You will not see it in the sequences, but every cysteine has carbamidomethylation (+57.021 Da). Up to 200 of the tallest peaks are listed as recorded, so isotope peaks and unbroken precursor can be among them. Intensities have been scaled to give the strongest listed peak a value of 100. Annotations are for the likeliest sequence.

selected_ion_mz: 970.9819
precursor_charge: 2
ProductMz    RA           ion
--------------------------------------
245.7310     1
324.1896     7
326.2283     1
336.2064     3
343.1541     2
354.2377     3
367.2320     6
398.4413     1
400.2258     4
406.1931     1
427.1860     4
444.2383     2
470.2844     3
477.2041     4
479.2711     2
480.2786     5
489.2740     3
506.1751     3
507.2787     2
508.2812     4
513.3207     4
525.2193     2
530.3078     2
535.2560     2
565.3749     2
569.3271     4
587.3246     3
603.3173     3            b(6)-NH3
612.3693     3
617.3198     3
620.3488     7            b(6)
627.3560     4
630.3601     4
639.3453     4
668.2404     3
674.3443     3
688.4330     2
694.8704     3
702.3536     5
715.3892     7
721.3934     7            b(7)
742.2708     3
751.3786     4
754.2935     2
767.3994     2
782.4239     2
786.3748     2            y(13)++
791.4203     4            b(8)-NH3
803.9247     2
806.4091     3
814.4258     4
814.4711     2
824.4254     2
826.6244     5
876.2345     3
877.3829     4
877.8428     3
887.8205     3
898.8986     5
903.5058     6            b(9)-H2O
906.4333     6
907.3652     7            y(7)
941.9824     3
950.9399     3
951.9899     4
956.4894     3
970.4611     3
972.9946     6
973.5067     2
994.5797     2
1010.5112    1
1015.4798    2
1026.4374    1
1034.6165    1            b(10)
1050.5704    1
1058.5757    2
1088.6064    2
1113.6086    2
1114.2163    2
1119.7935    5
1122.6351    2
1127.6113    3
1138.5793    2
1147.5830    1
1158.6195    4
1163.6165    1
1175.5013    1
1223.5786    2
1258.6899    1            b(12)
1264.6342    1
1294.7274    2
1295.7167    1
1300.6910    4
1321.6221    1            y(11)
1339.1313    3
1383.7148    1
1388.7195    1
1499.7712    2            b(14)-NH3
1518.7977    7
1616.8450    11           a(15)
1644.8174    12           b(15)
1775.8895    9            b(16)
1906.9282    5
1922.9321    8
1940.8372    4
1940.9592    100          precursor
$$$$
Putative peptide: LQGAHLTSILSHEEQMF
Conf.: 0.40
Alternative assignments: anything else (0.60)
Observed mass: 1939.949 Da

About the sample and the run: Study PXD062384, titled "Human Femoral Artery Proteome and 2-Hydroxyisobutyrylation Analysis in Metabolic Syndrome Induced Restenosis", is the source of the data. The sample comes from Homo sapiens. Proteolysis was carried out with trypsin. The mass spectrometer used for acquisition was timsTOF Pro. Fragment m/z values are singly charged equivalents where a charge could be assigned, and as recorded otherwise.